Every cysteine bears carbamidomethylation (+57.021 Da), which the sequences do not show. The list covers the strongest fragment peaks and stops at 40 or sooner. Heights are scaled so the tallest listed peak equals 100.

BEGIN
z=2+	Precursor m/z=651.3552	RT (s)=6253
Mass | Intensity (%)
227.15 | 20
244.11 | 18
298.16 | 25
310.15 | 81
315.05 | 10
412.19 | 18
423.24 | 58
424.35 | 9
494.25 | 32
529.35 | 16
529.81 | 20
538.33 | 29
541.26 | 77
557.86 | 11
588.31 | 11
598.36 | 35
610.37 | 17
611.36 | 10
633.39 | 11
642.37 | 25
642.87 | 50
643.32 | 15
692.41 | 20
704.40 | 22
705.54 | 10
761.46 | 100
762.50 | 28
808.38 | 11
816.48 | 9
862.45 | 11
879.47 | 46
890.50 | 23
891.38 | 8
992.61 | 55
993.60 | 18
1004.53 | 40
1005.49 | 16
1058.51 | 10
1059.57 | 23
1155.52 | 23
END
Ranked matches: {"(fo)-VVANEGPLALYK": "90%"}
Modified residues: formylation on the N-terminus
Elemental formula: C60H96N14O18
Intensity explained: 80%
Source protein: Mitochondrial carrier protein (AB1Y20_003624, A0AB34J5C6)
Position in protein: 297-308
Protein's organism: Prymnesium parvum
Measured neutral mass: 1300.696 Da
Residues whose order the peaks leave open: P7-L8
Marked peaks:
b2	227.15
b3	298.16
y2	310.15
b4	412.19
y3	423.24
y3 13C	424.35
y4	494.25
y10-H2O 2+	529.35
y10 2+	538.33
b5	541.26
y11 2+	588.31
b6	598.36
prec-H2O 2+	642.37
y6	704.40
y6 13C	705.54
y7	761.46
y7 13C	762.50
b8	808.38
b9-NH3	862.45
b9	879.47
y8	890.50
y8 13C	891.38
b10	992.61
b10 13C	993.60
y9	1004.53
y9 13C	1005.49
y10-NH3	1058.51
b11	1155.52

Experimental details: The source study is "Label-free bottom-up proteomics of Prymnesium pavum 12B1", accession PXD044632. Sample source (organism): Prymnesium parvum. Experimental condition: strain: 12B1; material: lyophilized cell pellet; extract: tryptic peptides (urea/SDS lysate). The digestion used trypsin. Which instrument and fragmentation? Orbitrap Fusion and CID. Fragments were measured at unit resolution, so match them within 0.5 m/z.